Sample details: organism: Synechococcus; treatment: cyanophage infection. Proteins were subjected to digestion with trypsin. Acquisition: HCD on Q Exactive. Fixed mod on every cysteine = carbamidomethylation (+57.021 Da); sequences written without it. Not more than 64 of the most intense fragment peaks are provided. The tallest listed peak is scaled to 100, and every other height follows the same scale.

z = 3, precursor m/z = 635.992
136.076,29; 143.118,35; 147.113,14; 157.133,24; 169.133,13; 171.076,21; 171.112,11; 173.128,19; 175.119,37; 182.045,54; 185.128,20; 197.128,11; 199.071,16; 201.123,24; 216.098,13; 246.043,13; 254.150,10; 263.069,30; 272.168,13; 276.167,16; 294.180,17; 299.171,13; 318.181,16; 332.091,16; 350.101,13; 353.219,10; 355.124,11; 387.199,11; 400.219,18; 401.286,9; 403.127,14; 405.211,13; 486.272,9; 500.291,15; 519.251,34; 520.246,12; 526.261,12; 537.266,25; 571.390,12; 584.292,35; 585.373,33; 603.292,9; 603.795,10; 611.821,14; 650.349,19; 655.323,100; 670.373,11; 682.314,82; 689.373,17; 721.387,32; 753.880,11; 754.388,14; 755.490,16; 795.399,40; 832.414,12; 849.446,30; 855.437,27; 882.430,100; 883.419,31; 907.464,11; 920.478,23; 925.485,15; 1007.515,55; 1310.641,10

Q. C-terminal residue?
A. Arginine (R).

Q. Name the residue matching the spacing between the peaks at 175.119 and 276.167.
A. The gap comes to 101.048. The residue that fits is threonine (T), residue mass 101.048.

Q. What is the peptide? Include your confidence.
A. ALNTPVTGGNVSLYNETR 0.99

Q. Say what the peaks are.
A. y1 (175.12), y2 (276.17), y3 (405.21), y4 (519.25), y5 (682.31), y6 (795.40), y7 (882.43), y12 (1310.64), y14²⁺ (753.88), b2 (185.13), b3 (299.17), b4 (400.22), y3-H2O (387.20), b10-H2O (907.46), b11-NH3 (1007.52), a2 (157.13), TGG internal (216.10), PVTGGN internal (526.26), imm. Y (136.08), y14²⁺ iso1 (754.39)